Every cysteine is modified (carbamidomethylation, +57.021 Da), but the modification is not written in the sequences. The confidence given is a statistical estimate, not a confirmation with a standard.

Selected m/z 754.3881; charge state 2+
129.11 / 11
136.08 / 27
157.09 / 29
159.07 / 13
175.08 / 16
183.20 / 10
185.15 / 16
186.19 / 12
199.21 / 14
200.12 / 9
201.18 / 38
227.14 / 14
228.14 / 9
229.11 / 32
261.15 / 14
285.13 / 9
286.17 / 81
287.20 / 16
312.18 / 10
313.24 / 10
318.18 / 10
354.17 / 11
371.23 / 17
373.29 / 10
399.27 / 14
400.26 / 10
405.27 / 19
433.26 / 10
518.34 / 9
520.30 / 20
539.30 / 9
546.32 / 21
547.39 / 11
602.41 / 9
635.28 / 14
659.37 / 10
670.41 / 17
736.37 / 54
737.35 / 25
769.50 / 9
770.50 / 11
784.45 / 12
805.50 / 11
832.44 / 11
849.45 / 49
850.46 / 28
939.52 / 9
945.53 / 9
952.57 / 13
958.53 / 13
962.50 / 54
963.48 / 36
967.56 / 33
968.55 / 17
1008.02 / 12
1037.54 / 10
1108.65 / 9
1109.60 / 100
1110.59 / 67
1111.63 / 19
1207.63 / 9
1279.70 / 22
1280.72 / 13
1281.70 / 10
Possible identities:
* DIGLFLLTDDTER (strong, 85%)
* DLGIFLLTDDTER (very weak, 10%)
The I/L forms fit the peaks equally well.
Mods: none; Calculated mass: 1506.7566 Da; Precursor mass error: +3.4 ppm; Backbone bonds with an ion: 10 of 12; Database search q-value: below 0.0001; Neutral mass: 1506.762 Da; Order taken from the database: D1-I2, T11-E12
Peak assignments under the best match:
ion	m/z
y9	1109.60
b3	286.17
y9 isotope	1110.59
y8	962.50
y6	736.37
y7	849.45
a2	201.18
y8 isotope	963.48
b2	229.11
y1-H2O	157.09
y7 isotope	850.46
y6 isotope	737.35
y11	1279.70
b5	546.32
y4	520.30
y3	405.27
a4	371.23
y1	175.08
y5	635.28
b4	399.27
y11 isotope	1280.72
y7-NH3	832.44
b6	659.37
y8-NH3	945.53
a5	518.34

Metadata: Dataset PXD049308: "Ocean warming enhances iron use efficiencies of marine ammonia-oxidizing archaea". Organism: Nitrosopumilus maritimus SCM1. Sample details: strain: SCM1; material: whole cells; medium: trace metal clean medium with 1 mM ammonia. The sample was digested using trypsin. Tandem mass spectra were obtained on Orbitrap Fusion. Fragments were measured at unit resolution, so match them within 0.5 m/z.